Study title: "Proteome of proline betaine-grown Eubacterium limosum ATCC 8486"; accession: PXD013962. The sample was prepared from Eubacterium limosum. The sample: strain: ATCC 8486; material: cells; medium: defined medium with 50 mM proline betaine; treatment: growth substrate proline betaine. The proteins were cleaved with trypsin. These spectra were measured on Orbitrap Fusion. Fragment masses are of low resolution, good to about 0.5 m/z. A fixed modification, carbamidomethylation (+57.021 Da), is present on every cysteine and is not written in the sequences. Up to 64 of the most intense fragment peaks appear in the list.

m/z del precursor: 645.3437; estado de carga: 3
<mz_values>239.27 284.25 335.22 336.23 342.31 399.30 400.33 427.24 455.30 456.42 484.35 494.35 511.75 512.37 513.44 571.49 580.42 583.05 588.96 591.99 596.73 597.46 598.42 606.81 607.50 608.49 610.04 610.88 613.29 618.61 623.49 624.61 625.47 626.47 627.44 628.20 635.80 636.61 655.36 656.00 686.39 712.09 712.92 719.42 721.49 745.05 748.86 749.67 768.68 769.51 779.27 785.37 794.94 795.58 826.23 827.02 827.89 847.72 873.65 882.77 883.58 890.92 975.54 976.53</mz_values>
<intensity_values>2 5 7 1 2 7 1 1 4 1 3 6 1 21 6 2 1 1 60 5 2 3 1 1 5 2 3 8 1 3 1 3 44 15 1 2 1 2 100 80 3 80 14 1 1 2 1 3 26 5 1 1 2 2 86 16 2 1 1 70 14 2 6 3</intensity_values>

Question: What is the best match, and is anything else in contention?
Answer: GIIDLIPADQLVHVDCR
Assignment confidence: high, 99%

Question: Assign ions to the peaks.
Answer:
655.36  y11++
826.23  y14++
712.09  y12++
882.77  y15++
588.96  y15+++
625.47  b6
768.68  y13++
512.37  b5
626.47  b6 13C
335.22  y2
399.30  b4
513.44  b5 13C
494.35  b5-H2O
284.25  b3
597.46  a6
484.35  a5
686.39  y5
400.33  b4 13C

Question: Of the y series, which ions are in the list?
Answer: y2, y5, y11, y12, y13, y14 and y15.

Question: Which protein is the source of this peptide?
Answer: Ion-translocating oxidoreductase complex subunit B (rnfB, A0AAC9QY06), residues 185 to 201.

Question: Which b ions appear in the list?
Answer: b3, b4, b5 and b6.

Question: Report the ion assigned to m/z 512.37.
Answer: m/z 512.37 is due to b5, that is, the first 5 residues (GIIDL), charge 1+.